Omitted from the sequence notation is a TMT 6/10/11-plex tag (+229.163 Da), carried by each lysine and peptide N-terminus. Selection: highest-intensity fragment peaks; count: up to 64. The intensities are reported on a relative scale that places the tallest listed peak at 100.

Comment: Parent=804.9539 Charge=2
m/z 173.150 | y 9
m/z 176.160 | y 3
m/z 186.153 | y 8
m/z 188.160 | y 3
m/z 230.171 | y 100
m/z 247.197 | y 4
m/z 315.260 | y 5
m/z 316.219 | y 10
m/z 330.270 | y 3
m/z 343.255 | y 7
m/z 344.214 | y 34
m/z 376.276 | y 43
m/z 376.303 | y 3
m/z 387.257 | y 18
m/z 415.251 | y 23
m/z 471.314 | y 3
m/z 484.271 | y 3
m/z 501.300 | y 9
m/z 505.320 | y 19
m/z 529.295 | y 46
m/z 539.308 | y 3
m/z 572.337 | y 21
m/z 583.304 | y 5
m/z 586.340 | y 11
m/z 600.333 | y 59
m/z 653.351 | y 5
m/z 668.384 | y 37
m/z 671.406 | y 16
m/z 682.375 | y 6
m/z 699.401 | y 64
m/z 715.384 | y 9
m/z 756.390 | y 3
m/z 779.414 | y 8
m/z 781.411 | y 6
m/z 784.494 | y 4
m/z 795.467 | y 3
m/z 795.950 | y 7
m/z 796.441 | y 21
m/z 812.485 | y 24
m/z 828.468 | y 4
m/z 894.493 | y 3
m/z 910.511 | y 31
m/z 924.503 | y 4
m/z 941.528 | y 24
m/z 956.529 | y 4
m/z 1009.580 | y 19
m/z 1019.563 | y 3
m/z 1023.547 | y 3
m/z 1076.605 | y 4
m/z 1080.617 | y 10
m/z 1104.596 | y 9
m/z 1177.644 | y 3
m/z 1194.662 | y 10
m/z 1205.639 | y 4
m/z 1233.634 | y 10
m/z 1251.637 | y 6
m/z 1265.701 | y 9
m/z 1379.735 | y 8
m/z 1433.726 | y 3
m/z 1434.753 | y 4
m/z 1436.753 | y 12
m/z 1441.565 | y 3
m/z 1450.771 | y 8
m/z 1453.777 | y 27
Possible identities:
1. NANAVIEYEK (99%)
Molecular formula: C66[13C]8H119N15[15N]2O22 | Mass error: +0.5 ppm | Intensity explained: 79% | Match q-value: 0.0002 | Protein: DnaJ homolog subfamily C member 7 (DNAJC7, A0A8C0S205) | Protein positions: 138-147 | Observed mass: 1607.893 Da
Marked peaks:
m/z 173.150 | y 9 | ann n/a
m/z 176.160 | y 3 | ann n/a
m/z 186.153 | y 8 | ann n/a
m/z 188.160 | y 3 | ann n/a
m/z 230.171 | y 100 | ann intact tag
m/z 247.197 | y 4 | ann n/a
m/z 315.260 | y 5 | ann n/a
m/z 316.219 | y 10 | ann a1
m/z 330.270 | y 3 | ann n/a
m/z 343.255 | y 7 | ann n/a
m/z 344.214 | y 34 | ann b1
m/z 376.276 | y 43 | ann y1
m/z 376.303 | y 3 | ann n/a
m/z 387.257 | y 18 | ann a2
m/z 415.251 | y 23 | ann b2
m/z 471.314 | y 3 | ann n/a
m/z 484.271 | y 3 | ann n/a
m/z 501.300 | y 9 | ann a3
m/z 505.320 | y 19 | ann y2
m/z 529.295 | y 46 | ann b3
m/z 539.308 | y 3 | ann n/a
m/z 572.337 | y 21 | ann a4
m/z 583.304 | y 5 | ann b4-NH3
m/z 586.340 | y 11 | ann n/a
m/z 600.333 | y 59 | ann b4
m/z 653.351 | y 5 | ann n/a
m/z 668.384 | y 37 | ann y3
m/z 671.406 | y 16 | ann a5
m/z 682.375 | y 6 | ann b5-NH3
m/z 699.401 | y 64 | ann b5
m/z 715.384 | y 9 | ann n/a
m/z 756.390 | y 3 | ann n/a
m/z 779.414 | y 8 | ann y4-H2O
m/z 781.411 | y 6 | ann n/a
m/z 784.494 | y 4 | ann a6
m/z 795.467 | y 3 | ann n/a
m/z 795.950 | y 7 | ann precursor-H2O²⁺
m/z 796.441 | y 21 | ann precursor-NH3²⁺
m/z 812.485 | y 24 | ann b6
m/z 828.468 | y 4 | ann n/a
m/z 894.493 | y 3 | ann n/a
m/z 910.511 | y 31 | ann y5
m/z 924.503 | y 4 | ann b7-NH3
m/z 941.528 | y 24 | ann b7
m/z 956.529 | y 4 | ann n/a
m/z 1009.580 | y 19 | ann y6
m/z 1019.563 | y 3 | ann n/a
m/z 1023.547 | y 3 | ann n/a
m/z 1076.605 | y 4 | ann n/a
m/z 1080.617 | y 10 | ann y7
m/z 1104.596 | y 9 | ann b8
m/z 1177.644 | y 3 | ann y8-NH3
m/z 1194.662 | y 10 | ann y8
m/z 1205.639 | y 4 | ann a9
m/z 1233.634 | y 10 | ann b9
m/z 1251.637 | y 6 | ann n/a
m/z 1265.701 | y 9 | ann y9
m/z 1379.735 | y 8 | ann n/a
m/z 1433.726 | y 3 | ann n/a
m/z 1434.753 | y 4 | ann n/a
m/z 1436.753 | y 12 | ann n/a
m/z 1441.565 | y 3 | ann n/a
m/z 1450.771 | y 8 | ann n/a
m/z 1453.777 | y 27 | ann n/a

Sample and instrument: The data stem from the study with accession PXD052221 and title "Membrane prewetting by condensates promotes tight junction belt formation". Taxonomy: Canis lupus familiaris. Proteins were cut into peptides with trypsin. Acquired on Orbitrap Fusion Lumos.